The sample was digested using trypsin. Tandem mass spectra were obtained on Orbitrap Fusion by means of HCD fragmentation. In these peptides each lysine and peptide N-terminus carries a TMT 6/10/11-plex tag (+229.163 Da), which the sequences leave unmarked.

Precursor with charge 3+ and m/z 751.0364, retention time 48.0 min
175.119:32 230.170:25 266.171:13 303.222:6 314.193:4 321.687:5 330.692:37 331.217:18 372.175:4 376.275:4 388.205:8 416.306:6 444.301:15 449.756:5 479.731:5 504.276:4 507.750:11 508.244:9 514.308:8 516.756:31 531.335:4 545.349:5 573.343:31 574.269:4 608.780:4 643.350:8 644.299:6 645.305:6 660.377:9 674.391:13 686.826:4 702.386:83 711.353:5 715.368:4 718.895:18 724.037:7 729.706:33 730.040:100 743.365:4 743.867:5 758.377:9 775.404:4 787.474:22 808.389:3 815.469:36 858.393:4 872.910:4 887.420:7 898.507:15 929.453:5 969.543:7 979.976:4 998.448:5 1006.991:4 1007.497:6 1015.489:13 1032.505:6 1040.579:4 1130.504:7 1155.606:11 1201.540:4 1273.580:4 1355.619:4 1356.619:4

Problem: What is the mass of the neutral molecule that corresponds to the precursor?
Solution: 2250.087 Da, calculated as (m/z − 1.00728) × 3.

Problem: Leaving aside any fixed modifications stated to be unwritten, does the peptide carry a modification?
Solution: Yes. To be listed: oxidation on M6.

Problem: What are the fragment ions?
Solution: y1 +R = 175.119 | y4 +SLR = 531.335 | y4 2+ = 266.171 | y5 +E = 660.377 | y5 2+ = 330.692 | y6 +D = 775.404 | y6 2+ = 388.205 | y8 +QE = 1032.505 | y8 2+ = 516.756 | y9 2+ +D = 574.269 | y11 2+ +AA = 645.305 | b1 +T = 331.217 | b2 +I = 444.301 | b3 +E = 573.343 | b4 +E = 702.386 | b5 +I = 815.469 | y2-NH3 = 314.193 | y4-NH3 = 514.308 | y5-NH3 = 643.350 | y5-H2O 2+ = 321.687 | y6-NH3 = 758.377 | y7-NH3 = 887.420 | y8-H2O 2+ = 507.750 | y8-NH3 2+ = 508.244 | y9-NH3 = 1130.504 | y10-NH3 = 1201.540 | b6-CH4SO = 898.507 | b7-CH4SO = 969.543 | b8-CH4SO = 1040.579 | b9-CH4SO = 1155.606 | a1 = 303.222 | a2 = 416.306 | a3 = 545.349 | a4 = 674.391 | a5 = 787.474 | prec-CH4SO 3+ = 729.706 | internal-IEE = 372.175 | whole tag = 230.170

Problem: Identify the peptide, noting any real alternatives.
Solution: TIEEIM(+15.99)AADQEDESLRR [almost certain, 99%]

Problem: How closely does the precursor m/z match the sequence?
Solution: Since the calculated m/z is 751.0406, the error works out to -5.6 ppm.

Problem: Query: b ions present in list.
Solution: b1, b2, b3, b4 and b5.